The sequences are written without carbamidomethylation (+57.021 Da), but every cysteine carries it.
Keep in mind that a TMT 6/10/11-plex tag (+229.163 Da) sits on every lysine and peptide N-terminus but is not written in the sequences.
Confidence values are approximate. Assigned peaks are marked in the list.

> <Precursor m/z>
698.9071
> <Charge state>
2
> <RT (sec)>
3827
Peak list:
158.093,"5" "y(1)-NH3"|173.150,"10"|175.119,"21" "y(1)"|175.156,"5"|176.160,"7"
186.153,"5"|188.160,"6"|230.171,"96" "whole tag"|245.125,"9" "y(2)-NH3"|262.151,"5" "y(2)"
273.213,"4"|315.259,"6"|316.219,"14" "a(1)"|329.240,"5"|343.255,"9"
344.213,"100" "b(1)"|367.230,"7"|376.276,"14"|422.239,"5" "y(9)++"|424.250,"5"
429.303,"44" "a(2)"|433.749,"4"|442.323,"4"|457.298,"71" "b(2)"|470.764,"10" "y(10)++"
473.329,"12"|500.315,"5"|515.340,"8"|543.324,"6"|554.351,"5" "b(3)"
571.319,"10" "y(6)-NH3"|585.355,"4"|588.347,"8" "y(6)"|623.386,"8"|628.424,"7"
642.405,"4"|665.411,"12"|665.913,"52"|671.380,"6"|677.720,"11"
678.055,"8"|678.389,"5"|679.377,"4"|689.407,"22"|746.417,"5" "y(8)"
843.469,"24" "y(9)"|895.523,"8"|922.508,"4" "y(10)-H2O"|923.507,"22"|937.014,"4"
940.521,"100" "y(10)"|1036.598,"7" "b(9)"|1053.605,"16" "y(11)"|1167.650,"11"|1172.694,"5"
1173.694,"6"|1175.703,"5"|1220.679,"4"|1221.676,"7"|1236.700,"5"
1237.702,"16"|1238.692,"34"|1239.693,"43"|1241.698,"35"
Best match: NLPPSAGGLVSR
Conf.: 99%
Alternatives: none close
Molecular formula: C58[13C]4H106N17[15N]O18; Calculated mass: 1395.8037 Da; Intensity explained: 54%; Bonds covered: 8 of 11; Measured neutral mass: 1395.800 Da

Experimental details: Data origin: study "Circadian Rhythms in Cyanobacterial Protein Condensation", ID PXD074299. In terms of species, the sample is from Synechococcus elongatus PCC 7942 = FACHB-805. Recorded for this sample: strain: PCC 7942; time: dusk; extract: insoluble pellet fraction. The digestion used trypsin. MS instrument: Orbitrap Fusion Lumos | fragmentation: HCD.